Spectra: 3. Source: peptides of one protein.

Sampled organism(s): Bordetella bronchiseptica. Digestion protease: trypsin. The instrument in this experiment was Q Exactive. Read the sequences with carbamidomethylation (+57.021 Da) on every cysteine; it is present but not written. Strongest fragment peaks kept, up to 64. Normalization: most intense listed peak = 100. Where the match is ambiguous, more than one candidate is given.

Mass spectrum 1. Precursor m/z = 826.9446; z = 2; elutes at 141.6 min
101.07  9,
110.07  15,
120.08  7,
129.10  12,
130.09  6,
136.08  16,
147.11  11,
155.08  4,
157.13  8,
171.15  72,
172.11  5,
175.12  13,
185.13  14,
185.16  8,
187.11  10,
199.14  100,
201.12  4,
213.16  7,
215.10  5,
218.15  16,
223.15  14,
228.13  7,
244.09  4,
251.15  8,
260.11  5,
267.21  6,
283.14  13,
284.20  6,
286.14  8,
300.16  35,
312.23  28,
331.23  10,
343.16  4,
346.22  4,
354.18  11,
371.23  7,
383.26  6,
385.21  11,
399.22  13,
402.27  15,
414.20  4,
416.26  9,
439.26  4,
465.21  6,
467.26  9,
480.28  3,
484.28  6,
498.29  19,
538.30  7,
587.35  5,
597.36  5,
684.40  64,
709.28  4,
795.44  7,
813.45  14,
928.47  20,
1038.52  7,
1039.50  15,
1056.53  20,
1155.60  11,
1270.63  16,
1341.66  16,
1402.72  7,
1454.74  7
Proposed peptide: VVIADVQDEPGQALAK
Conf.: very high
Labelled peaks:
101.07  9 <imm Q>,
110.07  15 <unassigned>,
120.08  7 <unassigned>,
129.10  12 <y1-H2O>,
130.09  6 <y1-NH3>,
136.08  16 <unassigned>,
147.11  11 <y1>,
155.08  4 <int PG>,
157.13  8 <int IA-CO>,
171.15  72 <a2>,
172.11  5 <unassigned>,
175.12  13 <unassigned>,
185.13  14 <int IA>,
185.16  8 <int VI-CO>,
187.11  10 <int DV-CO>,
199.14  100 <b2>,
201.12  4 <y2-NH3>,
213.16  7 <int VI>,
215.10  5 <int DV>,
218.15  16 <y2>,
223.15  14 <unassigned>,
228.13  7 <int VQ>,
244.09  4 <int QD>,
251.15  8 <unassigned>,
260.11  5 <unassigned>,
267.21  6 <unassigned>,
283.14  13 <int PGQ>,
284.20  6 <int VIA>,
286.14  8 <int ADV>,
300.16  35 <int IAD>,
312.23  28 <b3>,
331.23  10 <y3>,
343.16  4 <int DVQ>,
346.22  4 <unassigned>,
354.18  11 <int PGQA>,
371.23  7 <unassigned>,
383.26  6 <b4>,
385.21  11 <unassigned>,
399.22  13 <int VIAD>,
402.27  15 <y4>,
414.20  4 <int ADVQ>,
416.26  9 <unassigned>,
439.26  4 <unassigned>,
465.21  6 <unassigned>,
467.26  9 <int PGQAL>,
480.28  3 <b5-H2O>,
484.28  6 <unassigned>,
498.29  19 <b5>,
538.30  7 <int PGQALA>,
587.35  5 <y6>,
597.36  5 <b6>,
684.40  64 <y7>,
709.28  4 <unassigned>,
795.44  7 <y8-H2O>,
813.45  14 <y8>,
928.47  20 <y9>,
1038.52  7 <y10-H2O>,
1039.50  15 <y10-NH3>,
1056.53  20 <y10>,
1155.60  11 <y11>,
1270.63  16 <y12>,
1341.66  16 <y13>,
1402.72  7 <unassigned>,
1454.74  7 <y14>

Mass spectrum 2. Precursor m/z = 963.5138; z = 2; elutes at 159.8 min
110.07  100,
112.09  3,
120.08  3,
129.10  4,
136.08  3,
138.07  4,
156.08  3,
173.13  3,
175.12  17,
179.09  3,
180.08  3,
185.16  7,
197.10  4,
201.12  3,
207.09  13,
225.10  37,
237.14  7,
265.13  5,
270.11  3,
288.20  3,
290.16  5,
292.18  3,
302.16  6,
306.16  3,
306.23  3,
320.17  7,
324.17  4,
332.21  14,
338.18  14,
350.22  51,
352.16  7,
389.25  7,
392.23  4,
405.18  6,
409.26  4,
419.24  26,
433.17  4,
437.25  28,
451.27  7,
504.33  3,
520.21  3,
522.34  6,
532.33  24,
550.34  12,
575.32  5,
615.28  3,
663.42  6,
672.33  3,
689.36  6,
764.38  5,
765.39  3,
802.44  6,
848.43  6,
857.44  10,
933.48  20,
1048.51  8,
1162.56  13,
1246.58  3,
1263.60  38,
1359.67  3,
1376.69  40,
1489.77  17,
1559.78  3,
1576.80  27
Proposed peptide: LVHSIITNDMLNGETIR
Conf.: very high
Labelled peaks:
110.07  100 <imm H>,
112.09  3 <imm R-NH3>,
120.08  3 <unassigned>,
129.10  4 <unassigned>,
136.08  3 <unassigned>,
138.07  4 <unassigned>,
156.08  3 <unassigned>,
173.13  3 <int SI-CO>,
175.12  17 <y1>,
179.09  3 <unassigned>,
180.08  3 <unassigned>,
185.16  7 <a2>,
197.10  4 <int HS-CO>,
201.12  3 <int SI>,
207.09  13 <int HS-H2O>,
225.10  37 <int HS>,
237.14  7 <int VH>,
265.13  5 <unassigned>,
270.11  3 <unassigned>,
288.20  3 <y2>,
290.16  5 <unassigned>,
292.18  3 <unassigned>,
302.16  6 <unassigned>,
306.16  3 <int VHS-H2O>,
306.23  3 <unassigned>,
320.17  7 <int HSI-H2O>,
324.17  4 <int VHS>,
332.21  14 <b3-H2O>,
338.18  14 <int HSI>,
350.22  51 <b3>,
352.16  7 <unassigned>,
389.25  7 <y3>,
392.23  4 <unassigned>,
405.18  6 <unassigned>,
409.26  4 <a4>,
419.24  26 <b4-H2O>,
433.17  4 <unassigned>,
437.25  28 <b4>,
451.27  7 <int HSII>,
504.33  3 <unassigned>,
520.21  3 <unassigned>,
522.34  6 <a5>,
532.33  24 <b5-H2O>,
550.34  12 <b5>,
575.32  5 <y5>,
615.28  3 <unassigned>,
663.42  6 <b6>,
672.33  3 <y6-NH3>,
689.36  6 <y6>,
764.38  5 <unassigned>,
765.39  3 <unassigned>,
802.44  6 <y7>,
848.43  6 <y15-H2O^2+>,
857.44  10 <y15^2+>,
933.48  20 <y8>,
1048.51  8 <y9>,
1162.56  13 <y10>,
1246.58  3 <y11-NH3>,
1263.60  38 <y11>,
1359.67  3 <unassigned>,
1376.69  40 <y12>,
1489.77  17 <y13>,
1559.78  3 <y14-NH3>,
1576.80  27 <y14>

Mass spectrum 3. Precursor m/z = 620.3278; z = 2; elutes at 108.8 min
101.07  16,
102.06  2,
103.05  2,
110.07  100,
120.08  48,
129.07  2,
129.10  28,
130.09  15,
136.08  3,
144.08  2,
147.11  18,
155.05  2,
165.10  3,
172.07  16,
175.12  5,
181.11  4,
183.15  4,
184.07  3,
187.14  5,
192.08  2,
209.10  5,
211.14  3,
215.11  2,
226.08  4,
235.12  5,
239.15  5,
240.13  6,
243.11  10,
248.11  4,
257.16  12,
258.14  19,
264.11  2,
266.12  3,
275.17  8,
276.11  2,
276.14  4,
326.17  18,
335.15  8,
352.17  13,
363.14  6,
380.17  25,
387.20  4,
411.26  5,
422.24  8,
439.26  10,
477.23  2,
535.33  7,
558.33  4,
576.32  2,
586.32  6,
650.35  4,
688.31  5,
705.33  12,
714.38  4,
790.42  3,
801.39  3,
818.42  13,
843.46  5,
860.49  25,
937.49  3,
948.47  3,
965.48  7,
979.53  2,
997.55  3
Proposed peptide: NGAHPLDLFQK
Conf.: very high
Labelled peaks:
101.07  16 <imm Q>,
102.06  2 <unassigned>,
103.05  2 <unassigned>,
110.07  100 <imm H>,
120.08  48 <imm F>,
129.07  2 <int GA>,
129.10  28 <y1-H2O>,
130.09  15 <y1-NH3>,
136.08  3 <unassigned>,
144.08  2 <a2>,
147.11  18 <y1>,
155.05  2 <b2-NH3>,
165.10  3 <unassigned>,
172.07  16 <b2>,
175.12  5 <unassigned>,
181.11  4 <int AH-CO>,
183.15  4 <int PL-CO>,
184.07  3 <unassigned>,
187.14  5 <unassigned>,
192.08  2 <unassigned>,
209.10  5 <int AH>,
211.14  3 <int PL>,
215.11  2 <a3>,
226.08  4 <b3-NH3>,
235.12  5 <int HP>,
239.15  5 <unassigned>,
240.13  6 <unassigned>,
243.11  10 <b3>,
248.11  4 <unassigned>,
257.16  12 <y2-H2O>,
258.14  19 <y2-NH3>,
264.11  2 <unassigned>,
266.12  3 <int GAH>,
275.17  8 <y2>,
276.11  2 <unassigned>,
276.14  4 <int FQ>,
326.17  18 <int PLD>,
335.15  8 <unassigned>,
352.17  13 <a4>,
363.14  6 <b4-NH3>,
380.17  25 <b4>,
387.20  4 <unassigned>,
411.26  5 <unassigned>,
422.24  8 <y3>,
439.26  10 <int PLDL>,
477.23  2 <b5>,
535.33  7 <y4>,
558.33  4 <unassigned>,
576.32  2 <unassigned>,
586.32  6 <int PLDLF>,
650.35  4 <y5>,
688.31  5 <b7-NH3>,
705.33  12 <b7>,
714.38  4 <int PLDLFQ>,
790.42  3 <a8>,
801.39  3 <b8-NH3>,
818.42  13 <b8>,
843.46  5 <y7-NH3>,
860.49  25 <y7>,
937.49  3 <a9>,
948.47  3 <b9-NH3>,
965.48  7 <b9>,
979.53  2 <y8-H2O>,
997.55  3 <y8>

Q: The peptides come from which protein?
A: KR domain protein (L490_1800, A0ABR4RD11).

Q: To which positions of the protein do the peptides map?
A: VVIADVQDEPGQALAK (32-47), NGAHPLDLFQK (96-106), LVHSIITNDMLNGETIR (226-242).

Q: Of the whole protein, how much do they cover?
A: Sequence coverage: 44/252 residues, 17%.